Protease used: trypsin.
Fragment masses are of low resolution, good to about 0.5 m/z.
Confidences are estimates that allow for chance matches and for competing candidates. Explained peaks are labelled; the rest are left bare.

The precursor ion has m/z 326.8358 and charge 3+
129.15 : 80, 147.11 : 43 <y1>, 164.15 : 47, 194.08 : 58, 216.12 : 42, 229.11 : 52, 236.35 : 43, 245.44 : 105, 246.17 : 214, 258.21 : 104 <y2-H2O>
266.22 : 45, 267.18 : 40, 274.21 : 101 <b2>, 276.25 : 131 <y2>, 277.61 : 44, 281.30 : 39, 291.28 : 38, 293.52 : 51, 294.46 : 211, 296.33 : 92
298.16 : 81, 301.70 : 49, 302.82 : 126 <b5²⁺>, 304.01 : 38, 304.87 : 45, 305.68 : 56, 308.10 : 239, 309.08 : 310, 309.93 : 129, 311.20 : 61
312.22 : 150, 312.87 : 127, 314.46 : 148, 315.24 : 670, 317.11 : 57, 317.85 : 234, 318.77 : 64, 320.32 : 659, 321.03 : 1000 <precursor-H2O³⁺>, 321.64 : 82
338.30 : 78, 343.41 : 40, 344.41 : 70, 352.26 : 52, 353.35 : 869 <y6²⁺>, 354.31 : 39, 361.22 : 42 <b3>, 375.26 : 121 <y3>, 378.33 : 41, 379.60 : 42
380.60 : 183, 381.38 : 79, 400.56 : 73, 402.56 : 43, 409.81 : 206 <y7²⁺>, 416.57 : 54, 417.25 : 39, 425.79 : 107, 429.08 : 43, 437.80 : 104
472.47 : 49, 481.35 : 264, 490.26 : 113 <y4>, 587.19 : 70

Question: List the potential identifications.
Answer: {"C(cam)LSKDVEK": 0.99}